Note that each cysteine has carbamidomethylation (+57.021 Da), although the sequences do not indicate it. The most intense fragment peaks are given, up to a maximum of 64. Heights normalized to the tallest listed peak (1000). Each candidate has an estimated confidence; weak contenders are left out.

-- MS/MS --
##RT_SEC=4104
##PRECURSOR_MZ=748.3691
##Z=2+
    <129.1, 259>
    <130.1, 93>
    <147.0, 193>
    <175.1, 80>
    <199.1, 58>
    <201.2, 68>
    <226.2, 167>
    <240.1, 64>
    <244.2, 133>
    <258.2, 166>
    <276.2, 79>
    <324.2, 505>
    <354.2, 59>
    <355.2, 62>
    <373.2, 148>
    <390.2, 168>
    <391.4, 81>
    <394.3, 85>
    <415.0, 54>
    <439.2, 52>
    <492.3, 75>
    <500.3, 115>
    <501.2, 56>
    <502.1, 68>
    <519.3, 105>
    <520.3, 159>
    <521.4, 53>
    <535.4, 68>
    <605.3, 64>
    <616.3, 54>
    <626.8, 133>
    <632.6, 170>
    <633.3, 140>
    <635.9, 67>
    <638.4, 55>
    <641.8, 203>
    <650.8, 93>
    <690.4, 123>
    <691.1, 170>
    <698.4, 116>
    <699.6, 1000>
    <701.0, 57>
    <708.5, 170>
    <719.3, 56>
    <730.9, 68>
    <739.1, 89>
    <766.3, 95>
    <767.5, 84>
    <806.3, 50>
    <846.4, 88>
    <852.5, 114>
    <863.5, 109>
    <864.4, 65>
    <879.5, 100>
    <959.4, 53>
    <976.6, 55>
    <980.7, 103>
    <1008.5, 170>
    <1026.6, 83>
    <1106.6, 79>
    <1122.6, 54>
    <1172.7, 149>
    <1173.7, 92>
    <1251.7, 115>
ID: RS(ph)PVIGSSLENEK, probability 99%
PTMs: phosphorylation on S2; Molecular formula: C59H103N18O25P; Monoisotopic mass: 1494.7079 Da; Precursor error: +10.5 ppm; Share of listed intensity explained: 60%; Protein's organism: Saccharomyces cerevisiae; Observed mass: 1494.724 Da; Stretches of unproven order: R1-S2, P3-V4, S8-L9
Assigned peaks:
mz,ion
129.1,a1 or y1-H2O
147.0,y1
226.2,b2-H3PO4
258.2,y2-H2O
276.2,y2
324.2,b2
373.2,y3-NH3
390.2,y3
492.3,a4
519.3,y4
520.3,b4
521.4,b4 iso1
535.4,b5-H3PO4
605.3,a5
616.3,b5-NH3
633.3,b5
690.4,b6
699.6,precursor-H3PO4++
719.3,y6
806.3,y7
846.4,b8-H2O or y8-NH3
863.5,y8
879.5,b9-H3PO4
976.6,y9
1008.5,b10-H3PO4
1106.6,b10
1122.6,b11-H3PO4
1172.7,y11
1173.7,y11 iso1
1251.7,b12-H3PO4

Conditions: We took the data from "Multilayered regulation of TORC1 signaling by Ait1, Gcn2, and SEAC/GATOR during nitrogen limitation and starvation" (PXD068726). The biological material was derived from Saccharomyces cerevisiae. The enzyme used for digestion was trypsin. Mass spectrometer used: Orbitrap Fusion Lumos. The fragment scans are low resolution (about ±0.5 m/z).